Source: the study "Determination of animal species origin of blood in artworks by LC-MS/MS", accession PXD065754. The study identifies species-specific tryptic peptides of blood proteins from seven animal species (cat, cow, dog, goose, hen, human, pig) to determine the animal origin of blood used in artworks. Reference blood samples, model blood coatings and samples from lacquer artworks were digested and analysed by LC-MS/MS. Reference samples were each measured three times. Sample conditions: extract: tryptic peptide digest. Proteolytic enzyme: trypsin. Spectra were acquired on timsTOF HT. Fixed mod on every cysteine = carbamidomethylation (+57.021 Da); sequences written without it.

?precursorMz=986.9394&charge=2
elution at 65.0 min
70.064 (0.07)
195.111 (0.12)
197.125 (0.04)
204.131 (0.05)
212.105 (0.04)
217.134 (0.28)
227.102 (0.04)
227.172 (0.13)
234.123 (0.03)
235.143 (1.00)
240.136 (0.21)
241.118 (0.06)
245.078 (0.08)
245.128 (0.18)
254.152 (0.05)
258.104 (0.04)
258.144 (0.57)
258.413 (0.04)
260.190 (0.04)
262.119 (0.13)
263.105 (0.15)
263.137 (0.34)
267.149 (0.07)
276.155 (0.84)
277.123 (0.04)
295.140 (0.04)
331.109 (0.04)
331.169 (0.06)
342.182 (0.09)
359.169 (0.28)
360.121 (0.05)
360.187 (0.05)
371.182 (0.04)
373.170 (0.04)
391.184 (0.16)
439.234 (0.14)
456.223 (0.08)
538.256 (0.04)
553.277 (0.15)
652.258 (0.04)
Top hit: unassigned